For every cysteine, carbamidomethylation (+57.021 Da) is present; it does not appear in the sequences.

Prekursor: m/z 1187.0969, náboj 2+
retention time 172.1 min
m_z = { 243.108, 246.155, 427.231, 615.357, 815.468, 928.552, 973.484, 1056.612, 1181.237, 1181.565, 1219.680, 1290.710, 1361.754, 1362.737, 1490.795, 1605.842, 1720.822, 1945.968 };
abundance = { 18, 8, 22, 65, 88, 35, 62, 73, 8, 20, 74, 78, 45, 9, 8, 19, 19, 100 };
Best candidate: LAQNPQDDEAAYQLSIQQLAR selected as M+1
P(correct): 0.90
Modifications: none
Theoretical neutral mass: 2371.1768 Da
Backbone bonds with an ion: 12 of 20
Observed mass: 2372.179 Da (M+1 peak)
Assigned peaks: 243.108 internal QN | 246.155 y2 | 427.231 b4 | 615.357 y5 | 815.468 y7 | 928.552 y8 | 973.484 y17^2+ | 1056.612 y9 | 1219.680 y10 | 1290.710 y11 | 1361.754 y12 | 1490.795 y13 | 1605.842 y14 | 1720.822 y15 | 1945.968 y17

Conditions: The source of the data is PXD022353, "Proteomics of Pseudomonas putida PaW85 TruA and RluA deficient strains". Species sampled: Pseudomonas putida KT2440. Experimental condition: strain: PaW85 (KT2440 isogenic); material: whole cells; genotype: truA deletion; medium: M9 glucose + casamino acids; time: mid-log phase. Proteins were cut into peptides with trypsin. Acquisition instrument: LTQ Orbitrap XL.